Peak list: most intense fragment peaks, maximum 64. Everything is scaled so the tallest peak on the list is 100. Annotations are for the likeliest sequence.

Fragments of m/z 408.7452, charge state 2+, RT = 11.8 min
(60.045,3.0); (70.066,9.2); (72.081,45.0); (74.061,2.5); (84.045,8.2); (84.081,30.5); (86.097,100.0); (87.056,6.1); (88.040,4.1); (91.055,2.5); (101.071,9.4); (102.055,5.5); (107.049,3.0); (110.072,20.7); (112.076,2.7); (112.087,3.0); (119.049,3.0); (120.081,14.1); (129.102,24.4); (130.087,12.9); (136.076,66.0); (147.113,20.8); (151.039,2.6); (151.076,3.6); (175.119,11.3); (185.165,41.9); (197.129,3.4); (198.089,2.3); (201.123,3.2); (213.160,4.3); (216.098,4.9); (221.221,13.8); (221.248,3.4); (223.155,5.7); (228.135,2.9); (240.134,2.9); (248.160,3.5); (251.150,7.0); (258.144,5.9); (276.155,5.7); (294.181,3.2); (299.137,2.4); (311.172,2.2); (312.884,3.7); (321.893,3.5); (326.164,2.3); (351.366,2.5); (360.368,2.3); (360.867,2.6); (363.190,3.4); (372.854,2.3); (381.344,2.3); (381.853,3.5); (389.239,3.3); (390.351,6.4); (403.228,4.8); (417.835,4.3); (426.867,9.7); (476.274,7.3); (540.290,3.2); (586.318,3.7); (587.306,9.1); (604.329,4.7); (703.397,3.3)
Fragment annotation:
| m/z | ion |
|---|---|
| 60.045 | immonium S |
| 72.081 | immonium V |
| 84.045 | immonium E-H2O |
| 84.081 | immonium K-NH3 |
| 86.097 | immonium L/I |
| 101.071 | immonium Q |
| 102.055 | immonium E |
| 129.102 | y1-H2O |
| 130.087 | y1-NH3 |
| 147.113 | y1 |
| 185.165 | a2 |
| 198.089 | int(QS-H2O) |
| 201.123 | int(SL) |
| 213.160 | b2 |
| 216.098 | int(QS) |
| 228.135 | int(VQ) |
| 258.144 | y2-H2O |
| 276.155 | y2 |
| 389.239 | y3 |
| 476.274 | y4 |
| 586.318 | y5-H2O |
| 587.306 | y5-NH3 |
| 604.329 | y5 |
| 703.397 | y6 |
Best hit: LVQSLEK
Probability: 99%
PTMs: none
Chemical formula: C36H65N9O12
Error: +0.7 ppm
Intensity explained: 58%
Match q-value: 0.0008
From protein: Eukaryotic peptide chain release factor subunit 1 (SUP45, P12385)
Protein's organism: Saccharomyces cerevisiae
Stretches of unproven order: none

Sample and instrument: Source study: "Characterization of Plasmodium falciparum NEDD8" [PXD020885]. The specimen is from Saccharomyces cerevisiae. Sample conditions: strain: BY4741; material: anti-HA immunoprecipitate of cell lysate; genotype: wild type; treatment: anti-HA immunoprecipitation; medium: YPD; extract: in-gel tryptic digest. Digestion was done with trypsin. Acquisition: HCD on Q Exactive HF.